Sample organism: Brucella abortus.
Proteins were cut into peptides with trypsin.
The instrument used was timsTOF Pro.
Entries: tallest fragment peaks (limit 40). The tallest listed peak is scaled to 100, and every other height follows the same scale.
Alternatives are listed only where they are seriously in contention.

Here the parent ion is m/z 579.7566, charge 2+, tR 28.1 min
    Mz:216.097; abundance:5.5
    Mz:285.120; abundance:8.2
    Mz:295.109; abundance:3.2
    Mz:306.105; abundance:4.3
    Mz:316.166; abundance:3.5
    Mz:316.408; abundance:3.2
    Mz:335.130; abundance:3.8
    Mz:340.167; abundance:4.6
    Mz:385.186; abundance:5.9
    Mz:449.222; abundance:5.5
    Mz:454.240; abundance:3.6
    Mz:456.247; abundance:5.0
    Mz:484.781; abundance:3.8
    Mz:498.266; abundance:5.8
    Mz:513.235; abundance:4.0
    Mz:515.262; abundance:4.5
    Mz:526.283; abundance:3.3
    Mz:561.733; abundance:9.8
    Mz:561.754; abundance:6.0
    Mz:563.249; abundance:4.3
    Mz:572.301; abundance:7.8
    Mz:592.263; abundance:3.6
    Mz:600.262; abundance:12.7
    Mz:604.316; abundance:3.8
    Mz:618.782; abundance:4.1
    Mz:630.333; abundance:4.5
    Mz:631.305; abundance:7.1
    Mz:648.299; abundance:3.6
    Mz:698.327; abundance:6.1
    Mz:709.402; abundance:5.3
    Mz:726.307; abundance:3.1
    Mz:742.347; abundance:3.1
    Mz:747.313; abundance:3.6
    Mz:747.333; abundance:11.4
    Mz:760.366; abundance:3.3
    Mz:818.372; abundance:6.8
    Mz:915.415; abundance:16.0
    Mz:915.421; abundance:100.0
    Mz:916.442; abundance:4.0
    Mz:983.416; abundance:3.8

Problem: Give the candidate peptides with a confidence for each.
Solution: NEPAFSLDEH (confidence 99%)

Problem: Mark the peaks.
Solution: 216.097: a2, 285.120: y2, 316.166: internal PAF, 513.235: y4, 600.262: y5, 742.347: b7-NH3, 747.333: y6, 818.372: y7, 915.421: y8